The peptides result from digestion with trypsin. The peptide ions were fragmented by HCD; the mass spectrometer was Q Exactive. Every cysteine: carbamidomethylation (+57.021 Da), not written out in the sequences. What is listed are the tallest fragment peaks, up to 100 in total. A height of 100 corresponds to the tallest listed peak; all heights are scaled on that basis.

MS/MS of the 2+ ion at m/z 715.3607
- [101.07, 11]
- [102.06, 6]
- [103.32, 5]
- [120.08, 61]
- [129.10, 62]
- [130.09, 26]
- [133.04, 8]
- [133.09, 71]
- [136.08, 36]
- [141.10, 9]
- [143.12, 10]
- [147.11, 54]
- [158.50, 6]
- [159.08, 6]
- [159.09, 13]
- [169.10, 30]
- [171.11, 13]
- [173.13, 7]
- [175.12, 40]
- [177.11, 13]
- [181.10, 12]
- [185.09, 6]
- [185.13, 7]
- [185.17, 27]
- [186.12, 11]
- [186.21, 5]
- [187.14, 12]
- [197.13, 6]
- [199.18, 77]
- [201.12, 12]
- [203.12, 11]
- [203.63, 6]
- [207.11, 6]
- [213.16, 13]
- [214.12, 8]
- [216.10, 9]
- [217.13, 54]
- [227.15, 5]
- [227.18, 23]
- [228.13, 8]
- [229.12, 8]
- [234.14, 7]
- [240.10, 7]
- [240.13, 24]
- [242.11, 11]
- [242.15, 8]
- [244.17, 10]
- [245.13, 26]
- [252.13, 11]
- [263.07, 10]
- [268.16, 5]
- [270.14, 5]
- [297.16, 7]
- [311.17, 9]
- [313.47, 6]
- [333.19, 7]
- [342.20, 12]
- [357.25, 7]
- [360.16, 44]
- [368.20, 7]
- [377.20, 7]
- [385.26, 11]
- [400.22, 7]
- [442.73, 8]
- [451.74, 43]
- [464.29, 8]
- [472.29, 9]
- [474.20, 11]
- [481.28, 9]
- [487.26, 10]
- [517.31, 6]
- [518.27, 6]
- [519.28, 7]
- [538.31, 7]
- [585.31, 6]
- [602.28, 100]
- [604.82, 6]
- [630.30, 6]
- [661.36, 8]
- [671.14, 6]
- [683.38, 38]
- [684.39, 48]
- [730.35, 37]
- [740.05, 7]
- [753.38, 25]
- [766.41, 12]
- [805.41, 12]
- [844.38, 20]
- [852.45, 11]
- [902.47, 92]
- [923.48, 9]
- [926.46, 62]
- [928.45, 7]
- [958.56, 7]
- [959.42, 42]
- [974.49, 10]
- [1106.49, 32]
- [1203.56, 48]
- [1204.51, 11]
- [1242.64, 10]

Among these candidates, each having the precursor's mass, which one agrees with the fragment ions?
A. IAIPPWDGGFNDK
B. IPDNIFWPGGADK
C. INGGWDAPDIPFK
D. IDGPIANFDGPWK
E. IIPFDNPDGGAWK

Candidate E, IIPFDNPDGGAWK. b and y ions matched in the spectrum: 2 for A, 2 for B, 4 for C, 4 for D and 10 for E.

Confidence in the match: high, 99%
Annotated peaks: 120.08 (Imm-F); 129.10 (y1-H2O); 130.09 (y1-NH3); 147.11 (y1); 159.09 (Imm-W); 199.18 (a2); 227.18 (b2); 333.19 (y2); 360.16 (internal-PFD); 474.20 (internal-PFDN); 518.27 (y5); 602.28 (y11^2); 730.35 (y7); 844.38 (y8); 959.42 (y9); 1106.49 (y10); 1203.56 (y11)